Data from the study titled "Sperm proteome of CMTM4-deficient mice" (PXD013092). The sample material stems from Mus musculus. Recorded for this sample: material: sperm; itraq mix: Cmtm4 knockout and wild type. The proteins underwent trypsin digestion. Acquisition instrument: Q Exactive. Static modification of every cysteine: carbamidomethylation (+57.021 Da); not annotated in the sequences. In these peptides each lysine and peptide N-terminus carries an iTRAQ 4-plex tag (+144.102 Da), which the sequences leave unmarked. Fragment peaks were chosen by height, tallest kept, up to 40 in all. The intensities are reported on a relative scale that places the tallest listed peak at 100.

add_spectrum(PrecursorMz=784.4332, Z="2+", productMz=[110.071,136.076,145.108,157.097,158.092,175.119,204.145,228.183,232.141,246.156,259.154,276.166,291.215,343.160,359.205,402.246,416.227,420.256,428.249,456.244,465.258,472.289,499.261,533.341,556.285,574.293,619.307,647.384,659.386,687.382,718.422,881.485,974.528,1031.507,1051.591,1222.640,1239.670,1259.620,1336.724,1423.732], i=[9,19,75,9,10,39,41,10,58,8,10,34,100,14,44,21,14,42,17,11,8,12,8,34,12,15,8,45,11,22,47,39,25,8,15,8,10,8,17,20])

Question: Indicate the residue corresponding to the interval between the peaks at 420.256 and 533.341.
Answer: That is a gap of 113.085, so it matches leucine or isoleucine (L/I) (residue mass 113.084).

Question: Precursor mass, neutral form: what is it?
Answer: In daltons, 1566.852, from (m/z − 1.00728) × 2.

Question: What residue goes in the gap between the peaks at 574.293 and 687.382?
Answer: They sit 113.089 apart, and that matches leucine or isoleucine (L/I) (residue mass 113.084).

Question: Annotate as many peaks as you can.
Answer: {"136.076": "imm. Y", "145.108": "cleaved tag", "204.145": "a1", "232.141": "b1", "291.215": "y1", "343.160": "internal PSTG", "402.246": "y2-H2O", "416.227": "b3", "420.256": "y2", "456.244": "internal PSTGL", "499.261": "b4-H2O", "533.341": "y3", "556.285": "b5-H2O", "574.293": "b5", "619.307": "internal PSTGLY", "647.384": "y4", "659.386": "a6", "687.382": "b6", "718.422": "y5", "881.485": "y6", "1051.591": "y8", "1222.640": "y10-NH3", "1239.670": "y10", "1336.724": "y11"}

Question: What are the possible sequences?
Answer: SPSTGLYANLEK
Reliability: 0.99
Next best: -

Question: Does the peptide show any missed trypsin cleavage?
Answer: No missed sites.

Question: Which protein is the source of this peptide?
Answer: NAD-dependent protein deacetylase sirtuin-2 (Sirt2, Q8VDQ8), residues 98 to 109.

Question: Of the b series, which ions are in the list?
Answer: b1, b3, b5 and b6.

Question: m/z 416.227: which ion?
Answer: m/z 416.227 is due to b3, that is, the first 3 residues (SPS), charge 1+.